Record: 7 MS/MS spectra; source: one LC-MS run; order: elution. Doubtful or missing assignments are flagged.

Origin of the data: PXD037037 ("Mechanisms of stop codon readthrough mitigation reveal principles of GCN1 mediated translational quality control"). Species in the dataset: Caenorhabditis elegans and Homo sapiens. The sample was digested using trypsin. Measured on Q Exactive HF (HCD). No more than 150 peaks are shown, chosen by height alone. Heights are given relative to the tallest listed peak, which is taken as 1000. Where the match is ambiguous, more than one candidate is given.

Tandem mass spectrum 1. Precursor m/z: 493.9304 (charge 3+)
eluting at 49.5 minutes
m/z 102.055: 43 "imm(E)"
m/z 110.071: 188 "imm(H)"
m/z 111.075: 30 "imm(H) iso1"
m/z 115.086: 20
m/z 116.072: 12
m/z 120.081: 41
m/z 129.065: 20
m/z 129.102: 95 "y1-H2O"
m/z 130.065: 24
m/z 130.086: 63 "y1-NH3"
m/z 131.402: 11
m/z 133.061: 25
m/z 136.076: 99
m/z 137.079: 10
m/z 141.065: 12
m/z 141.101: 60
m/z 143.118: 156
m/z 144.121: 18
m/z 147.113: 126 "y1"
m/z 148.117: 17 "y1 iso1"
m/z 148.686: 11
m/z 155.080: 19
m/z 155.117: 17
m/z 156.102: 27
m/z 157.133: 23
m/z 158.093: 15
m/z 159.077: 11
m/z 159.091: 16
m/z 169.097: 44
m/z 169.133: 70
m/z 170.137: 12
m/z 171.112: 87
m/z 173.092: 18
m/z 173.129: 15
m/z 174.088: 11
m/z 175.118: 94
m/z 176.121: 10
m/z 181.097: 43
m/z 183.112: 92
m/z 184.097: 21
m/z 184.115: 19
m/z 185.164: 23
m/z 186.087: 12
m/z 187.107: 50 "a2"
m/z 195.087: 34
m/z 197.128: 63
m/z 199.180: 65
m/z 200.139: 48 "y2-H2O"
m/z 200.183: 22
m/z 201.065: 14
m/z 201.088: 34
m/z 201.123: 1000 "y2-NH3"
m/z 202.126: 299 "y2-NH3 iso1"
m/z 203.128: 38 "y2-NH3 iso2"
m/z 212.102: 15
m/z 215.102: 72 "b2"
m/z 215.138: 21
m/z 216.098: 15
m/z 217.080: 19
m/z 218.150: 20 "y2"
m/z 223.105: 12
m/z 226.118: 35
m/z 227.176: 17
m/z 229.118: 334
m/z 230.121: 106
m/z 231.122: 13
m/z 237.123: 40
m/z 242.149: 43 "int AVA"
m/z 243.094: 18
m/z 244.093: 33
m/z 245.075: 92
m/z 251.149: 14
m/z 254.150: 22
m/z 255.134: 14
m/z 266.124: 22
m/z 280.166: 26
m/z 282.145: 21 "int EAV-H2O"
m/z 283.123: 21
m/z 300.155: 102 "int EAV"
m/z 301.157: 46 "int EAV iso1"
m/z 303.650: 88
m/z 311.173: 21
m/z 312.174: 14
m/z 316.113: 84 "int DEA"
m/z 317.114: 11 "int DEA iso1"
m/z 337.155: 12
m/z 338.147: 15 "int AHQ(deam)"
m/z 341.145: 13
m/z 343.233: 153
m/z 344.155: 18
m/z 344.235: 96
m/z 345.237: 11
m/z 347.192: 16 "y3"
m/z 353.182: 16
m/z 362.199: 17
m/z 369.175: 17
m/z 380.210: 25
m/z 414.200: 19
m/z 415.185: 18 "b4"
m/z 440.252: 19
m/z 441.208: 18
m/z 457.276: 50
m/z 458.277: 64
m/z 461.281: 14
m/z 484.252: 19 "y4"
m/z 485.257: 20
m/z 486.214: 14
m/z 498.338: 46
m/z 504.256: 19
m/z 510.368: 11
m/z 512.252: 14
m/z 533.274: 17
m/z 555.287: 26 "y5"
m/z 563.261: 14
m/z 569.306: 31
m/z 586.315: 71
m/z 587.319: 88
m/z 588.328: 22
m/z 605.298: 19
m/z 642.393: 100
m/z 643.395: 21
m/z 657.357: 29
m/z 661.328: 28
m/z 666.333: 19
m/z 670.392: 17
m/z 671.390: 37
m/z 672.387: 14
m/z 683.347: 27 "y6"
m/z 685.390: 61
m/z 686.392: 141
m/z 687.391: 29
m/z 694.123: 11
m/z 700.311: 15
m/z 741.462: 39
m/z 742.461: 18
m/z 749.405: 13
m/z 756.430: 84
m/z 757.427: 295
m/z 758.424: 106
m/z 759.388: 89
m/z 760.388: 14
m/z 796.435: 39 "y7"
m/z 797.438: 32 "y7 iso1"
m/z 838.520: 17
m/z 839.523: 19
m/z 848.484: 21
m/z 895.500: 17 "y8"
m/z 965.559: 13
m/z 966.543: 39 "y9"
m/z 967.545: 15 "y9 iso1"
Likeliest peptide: VDEAVAVLQAHQ(deam)AK, very strong, 99%
Calculated monoisotopic mass: 1478.7729 Da; Mass error: -2.4 ppm; Stretches of unproven order: V1-D2, E3-A4

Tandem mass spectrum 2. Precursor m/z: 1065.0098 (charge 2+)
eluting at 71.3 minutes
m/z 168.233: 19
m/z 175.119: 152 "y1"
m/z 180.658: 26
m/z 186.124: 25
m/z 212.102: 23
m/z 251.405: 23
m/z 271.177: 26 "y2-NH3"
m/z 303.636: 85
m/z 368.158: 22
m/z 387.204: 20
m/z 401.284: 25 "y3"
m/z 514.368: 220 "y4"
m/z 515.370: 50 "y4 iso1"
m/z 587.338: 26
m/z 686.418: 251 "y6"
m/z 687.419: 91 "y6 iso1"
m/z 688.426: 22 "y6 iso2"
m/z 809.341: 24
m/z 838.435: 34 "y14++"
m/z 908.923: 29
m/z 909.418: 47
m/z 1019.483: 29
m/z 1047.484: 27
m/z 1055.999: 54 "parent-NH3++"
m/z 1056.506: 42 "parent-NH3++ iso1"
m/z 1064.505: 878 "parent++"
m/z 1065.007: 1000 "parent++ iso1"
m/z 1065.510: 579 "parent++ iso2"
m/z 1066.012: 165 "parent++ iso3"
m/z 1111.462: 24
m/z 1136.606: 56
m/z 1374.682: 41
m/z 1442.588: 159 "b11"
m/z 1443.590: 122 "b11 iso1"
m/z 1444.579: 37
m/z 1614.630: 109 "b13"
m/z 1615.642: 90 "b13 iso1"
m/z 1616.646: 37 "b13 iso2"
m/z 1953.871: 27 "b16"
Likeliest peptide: YC(cam)ESFREQQVDGDLLLR with an M+1 precursor, strong, 90%
Calculated monoisotopic mass: 2127.0055 Da; Stretches of unproven order: Y1-E3, S4-D11, G12-D13

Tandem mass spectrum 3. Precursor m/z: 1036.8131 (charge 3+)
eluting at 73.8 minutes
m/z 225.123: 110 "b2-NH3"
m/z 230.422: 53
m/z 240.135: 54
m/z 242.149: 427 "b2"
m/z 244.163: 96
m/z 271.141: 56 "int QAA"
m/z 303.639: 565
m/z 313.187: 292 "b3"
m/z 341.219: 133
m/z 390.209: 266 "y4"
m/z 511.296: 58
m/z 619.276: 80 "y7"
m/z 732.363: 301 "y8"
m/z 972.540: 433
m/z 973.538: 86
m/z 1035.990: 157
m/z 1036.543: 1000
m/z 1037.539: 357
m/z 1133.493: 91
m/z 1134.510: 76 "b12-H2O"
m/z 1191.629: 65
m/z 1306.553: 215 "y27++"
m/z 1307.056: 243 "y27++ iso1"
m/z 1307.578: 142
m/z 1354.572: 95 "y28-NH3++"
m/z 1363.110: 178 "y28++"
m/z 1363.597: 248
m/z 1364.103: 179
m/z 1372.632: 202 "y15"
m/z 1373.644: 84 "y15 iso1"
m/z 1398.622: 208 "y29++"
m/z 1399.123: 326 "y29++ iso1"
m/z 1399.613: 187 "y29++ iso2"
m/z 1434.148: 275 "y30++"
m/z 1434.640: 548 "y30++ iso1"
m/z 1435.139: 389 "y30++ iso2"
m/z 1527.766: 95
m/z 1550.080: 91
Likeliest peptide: LQAALDD(-h2o)EEAGGRPAMEPGNGSLDLGGDSAGR, very weak, 15%; alternatively LQAALD(-h2o)DEEAGGRPAMEPGNGSLDLGGDSAGR, very weak, 15%
Too few site-determining ions to place the modification firmly.

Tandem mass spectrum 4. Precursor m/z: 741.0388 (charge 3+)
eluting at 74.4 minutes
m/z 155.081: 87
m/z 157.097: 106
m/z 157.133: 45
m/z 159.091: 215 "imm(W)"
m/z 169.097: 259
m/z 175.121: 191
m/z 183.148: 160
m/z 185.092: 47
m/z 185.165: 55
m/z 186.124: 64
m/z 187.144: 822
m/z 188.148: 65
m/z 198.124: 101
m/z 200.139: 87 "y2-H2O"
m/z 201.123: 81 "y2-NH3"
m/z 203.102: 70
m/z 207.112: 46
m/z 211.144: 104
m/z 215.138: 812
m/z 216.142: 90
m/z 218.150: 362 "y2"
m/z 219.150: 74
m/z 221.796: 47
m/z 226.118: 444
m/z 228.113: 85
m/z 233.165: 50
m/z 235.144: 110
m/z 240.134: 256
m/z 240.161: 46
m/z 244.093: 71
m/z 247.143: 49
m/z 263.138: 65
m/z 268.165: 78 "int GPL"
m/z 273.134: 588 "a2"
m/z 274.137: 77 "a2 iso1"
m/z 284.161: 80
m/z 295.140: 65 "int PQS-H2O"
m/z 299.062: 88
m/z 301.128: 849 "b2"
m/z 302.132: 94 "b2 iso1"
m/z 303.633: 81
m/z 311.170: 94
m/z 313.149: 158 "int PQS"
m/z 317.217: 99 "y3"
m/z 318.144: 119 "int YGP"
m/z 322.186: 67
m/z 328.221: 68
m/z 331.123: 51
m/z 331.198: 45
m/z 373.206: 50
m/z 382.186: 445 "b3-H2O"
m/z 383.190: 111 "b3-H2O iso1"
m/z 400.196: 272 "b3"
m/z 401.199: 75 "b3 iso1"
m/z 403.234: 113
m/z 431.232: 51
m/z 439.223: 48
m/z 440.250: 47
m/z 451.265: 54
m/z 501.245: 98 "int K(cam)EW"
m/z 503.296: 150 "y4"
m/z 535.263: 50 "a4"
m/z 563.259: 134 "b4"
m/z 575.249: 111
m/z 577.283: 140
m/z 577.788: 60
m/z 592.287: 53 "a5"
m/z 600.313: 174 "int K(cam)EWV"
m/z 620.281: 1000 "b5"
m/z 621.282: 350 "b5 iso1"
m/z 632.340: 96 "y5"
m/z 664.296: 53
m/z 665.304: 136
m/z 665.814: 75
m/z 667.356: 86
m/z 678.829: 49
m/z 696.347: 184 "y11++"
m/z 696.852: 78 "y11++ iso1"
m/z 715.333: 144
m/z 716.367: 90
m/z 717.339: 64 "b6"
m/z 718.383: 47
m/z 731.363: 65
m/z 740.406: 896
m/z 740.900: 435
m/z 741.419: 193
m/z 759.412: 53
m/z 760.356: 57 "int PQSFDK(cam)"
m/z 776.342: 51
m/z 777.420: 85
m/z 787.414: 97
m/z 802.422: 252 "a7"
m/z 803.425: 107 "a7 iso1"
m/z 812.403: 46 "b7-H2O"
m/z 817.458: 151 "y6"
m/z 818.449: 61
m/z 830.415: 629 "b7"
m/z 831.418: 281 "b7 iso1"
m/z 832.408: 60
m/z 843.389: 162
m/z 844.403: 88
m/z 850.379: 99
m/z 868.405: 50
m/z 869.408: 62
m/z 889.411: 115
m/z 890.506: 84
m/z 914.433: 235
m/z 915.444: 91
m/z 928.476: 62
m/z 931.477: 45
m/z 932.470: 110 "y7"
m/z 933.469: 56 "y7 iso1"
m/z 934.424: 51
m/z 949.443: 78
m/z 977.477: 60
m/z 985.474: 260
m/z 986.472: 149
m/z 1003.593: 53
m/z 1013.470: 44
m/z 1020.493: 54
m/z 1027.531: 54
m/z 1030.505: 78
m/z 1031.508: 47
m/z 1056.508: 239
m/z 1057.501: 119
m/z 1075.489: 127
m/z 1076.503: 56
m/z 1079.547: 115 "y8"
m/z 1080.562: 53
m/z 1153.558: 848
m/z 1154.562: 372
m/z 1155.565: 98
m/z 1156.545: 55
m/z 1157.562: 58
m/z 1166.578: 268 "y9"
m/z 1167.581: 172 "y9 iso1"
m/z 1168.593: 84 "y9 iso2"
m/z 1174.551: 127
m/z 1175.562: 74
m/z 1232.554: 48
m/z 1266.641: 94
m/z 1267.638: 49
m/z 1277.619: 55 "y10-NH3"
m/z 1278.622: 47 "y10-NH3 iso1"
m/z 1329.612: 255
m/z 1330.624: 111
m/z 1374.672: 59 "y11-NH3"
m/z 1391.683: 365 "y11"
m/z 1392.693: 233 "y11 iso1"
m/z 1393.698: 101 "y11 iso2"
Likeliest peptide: HYVYGPLPQSFDK(cam)EWVAK, moderate, 75%

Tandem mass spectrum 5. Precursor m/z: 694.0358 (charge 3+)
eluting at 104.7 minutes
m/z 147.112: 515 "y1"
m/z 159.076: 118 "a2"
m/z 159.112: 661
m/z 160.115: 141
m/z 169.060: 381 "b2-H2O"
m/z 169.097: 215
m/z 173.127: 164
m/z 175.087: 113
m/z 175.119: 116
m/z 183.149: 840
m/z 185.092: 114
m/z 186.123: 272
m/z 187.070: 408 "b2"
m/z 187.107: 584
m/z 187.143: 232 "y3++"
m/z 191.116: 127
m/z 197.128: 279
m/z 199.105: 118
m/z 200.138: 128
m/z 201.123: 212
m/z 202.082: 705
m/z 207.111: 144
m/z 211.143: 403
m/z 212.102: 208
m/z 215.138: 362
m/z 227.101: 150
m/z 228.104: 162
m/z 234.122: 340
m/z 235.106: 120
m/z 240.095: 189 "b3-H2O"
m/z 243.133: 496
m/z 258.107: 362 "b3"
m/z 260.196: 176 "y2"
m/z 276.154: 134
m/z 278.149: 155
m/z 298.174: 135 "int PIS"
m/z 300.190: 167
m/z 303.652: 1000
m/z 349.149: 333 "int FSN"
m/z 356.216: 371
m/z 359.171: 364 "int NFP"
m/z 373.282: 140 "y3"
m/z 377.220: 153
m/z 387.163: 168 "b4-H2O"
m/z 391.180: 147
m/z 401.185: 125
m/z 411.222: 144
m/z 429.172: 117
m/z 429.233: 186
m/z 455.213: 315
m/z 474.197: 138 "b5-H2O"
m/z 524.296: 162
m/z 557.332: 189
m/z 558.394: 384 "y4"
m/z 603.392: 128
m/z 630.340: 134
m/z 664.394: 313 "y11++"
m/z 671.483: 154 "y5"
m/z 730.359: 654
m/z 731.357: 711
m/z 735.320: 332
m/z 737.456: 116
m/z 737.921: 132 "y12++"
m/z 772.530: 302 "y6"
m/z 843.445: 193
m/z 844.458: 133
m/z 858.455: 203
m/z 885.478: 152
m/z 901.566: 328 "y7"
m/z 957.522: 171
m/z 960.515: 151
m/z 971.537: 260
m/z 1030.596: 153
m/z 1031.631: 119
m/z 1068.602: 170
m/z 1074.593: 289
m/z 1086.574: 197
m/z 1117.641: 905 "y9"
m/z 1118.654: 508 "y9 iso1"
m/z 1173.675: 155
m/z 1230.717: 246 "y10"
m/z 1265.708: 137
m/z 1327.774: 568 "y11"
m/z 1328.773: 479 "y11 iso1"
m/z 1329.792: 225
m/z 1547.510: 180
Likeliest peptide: EGAFSNFPISEETIK(cam)LLK, strong, 90%
Calculated monoisotopic mass: 2079.0888 Da; Mass error: -1.6 ppm; Stretches of unproven order: E1-G2, F4-N6, S10-E11

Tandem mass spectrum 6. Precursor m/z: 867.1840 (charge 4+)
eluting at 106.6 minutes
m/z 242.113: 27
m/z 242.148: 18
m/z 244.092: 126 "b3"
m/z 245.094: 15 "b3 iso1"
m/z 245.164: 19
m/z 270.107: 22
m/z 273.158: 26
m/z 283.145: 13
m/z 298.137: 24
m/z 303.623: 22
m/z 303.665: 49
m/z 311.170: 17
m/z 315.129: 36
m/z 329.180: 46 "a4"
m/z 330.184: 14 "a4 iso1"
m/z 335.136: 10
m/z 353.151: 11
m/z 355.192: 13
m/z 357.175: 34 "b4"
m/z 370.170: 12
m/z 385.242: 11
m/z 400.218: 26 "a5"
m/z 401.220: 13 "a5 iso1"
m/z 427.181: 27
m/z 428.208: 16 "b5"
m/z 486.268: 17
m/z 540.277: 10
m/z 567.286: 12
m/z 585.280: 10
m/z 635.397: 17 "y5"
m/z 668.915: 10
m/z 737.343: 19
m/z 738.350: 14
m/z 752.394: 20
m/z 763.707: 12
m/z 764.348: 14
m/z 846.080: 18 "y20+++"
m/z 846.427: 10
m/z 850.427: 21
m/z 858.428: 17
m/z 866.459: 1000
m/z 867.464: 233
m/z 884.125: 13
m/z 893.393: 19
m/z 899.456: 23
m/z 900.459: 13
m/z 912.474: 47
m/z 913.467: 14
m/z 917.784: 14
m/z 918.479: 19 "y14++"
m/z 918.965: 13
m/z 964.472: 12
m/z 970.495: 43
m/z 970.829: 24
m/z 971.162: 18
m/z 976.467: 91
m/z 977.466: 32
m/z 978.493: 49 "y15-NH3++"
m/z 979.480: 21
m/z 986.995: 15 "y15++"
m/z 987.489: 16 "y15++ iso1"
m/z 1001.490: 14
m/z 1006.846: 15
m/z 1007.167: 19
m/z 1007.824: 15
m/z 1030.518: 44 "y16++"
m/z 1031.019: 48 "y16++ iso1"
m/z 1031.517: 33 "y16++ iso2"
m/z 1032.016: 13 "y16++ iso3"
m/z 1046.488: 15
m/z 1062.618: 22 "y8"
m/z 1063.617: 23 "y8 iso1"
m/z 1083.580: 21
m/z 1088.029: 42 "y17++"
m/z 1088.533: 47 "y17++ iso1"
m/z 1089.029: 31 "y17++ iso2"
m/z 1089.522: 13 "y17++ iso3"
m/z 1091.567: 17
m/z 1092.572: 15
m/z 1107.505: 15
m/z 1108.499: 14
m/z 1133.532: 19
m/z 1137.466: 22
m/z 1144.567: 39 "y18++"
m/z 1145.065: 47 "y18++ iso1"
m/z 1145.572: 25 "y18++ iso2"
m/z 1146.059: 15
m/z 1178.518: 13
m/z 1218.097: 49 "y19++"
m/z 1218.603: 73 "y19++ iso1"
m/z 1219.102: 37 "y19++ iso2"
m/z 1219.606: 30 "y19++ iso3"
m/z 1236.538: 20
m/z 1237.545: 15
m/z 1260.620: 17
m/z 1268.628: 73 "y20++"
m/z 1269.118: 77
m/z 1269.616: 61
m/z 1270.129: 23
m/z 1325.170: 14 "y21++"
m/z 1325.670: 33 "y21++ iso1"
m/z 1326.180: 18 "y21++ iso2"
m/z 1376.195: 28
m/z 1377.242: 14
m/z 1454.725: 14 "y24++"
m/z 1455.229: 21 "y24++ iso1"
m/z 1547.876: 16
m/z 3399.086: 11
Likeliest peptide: GADIAQGTTLTFLDSHC(cam)EVNRDWLQPLLHR with an M+2 precursor, strong, 90%
Calculated monoisotopic mass: 3462.7103 Da; Stretches of unproven order: G1-D3, G7-T9, C17-D22, W23-Q25, P26-R30

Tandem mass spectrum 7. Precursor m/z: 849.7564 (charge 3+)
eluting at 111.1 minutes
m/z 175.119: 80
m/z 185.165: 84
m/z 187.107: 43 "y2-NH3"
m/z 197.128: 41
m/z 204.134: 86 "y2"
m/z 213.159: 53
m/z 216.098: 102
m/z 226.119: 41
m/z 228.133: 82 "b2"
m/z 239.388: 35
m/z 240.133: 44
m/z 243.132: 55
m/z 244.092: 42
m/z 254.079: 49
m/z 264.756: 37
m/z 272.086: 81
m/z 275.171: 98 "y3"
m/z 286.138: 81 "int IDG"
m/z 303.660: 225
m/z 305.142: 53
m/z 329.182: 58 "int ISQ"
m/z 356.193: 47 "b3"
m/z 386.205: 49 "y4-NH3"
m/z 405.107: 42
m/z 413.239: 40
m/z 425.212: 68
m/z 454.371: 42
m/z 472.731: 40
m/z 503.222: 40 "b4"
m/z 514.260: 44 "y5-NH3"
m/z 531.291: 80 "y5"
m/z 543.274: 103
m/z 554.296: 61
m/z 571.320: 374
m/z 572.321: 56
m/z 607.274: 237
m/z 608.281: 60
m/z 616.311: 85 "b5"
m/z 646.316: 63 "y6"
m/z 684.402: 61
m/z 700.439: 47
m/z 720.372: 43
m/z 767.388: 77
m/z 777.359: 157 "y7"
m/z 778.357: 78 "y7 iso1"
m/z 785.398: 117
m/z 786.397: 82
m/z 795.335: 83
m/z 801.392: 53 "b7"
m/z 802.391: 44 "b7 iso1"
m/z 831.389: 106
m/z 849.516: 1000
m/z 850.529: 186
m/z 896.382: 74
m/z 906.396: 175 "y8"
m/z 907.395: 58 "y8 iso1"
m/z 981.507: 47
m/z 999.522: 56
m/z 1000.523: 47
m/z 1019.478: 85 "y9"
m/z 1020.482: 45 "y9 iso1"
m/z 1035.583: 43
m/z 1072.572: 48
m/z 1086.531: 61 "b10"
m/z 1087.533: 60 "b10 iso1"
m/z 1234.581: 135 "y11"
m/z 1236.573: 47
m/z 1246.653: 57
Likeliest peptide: VQQM(ox)IGQIDGLISQLEMDQQAGK with an M+1 precursor, very strong, 99%
Calculated monoisotopic mass: 2545.2516 Da; Stretches of unproven order: V1-Q2, G6-Q7, I8-G10, S13-Q14, G22-K23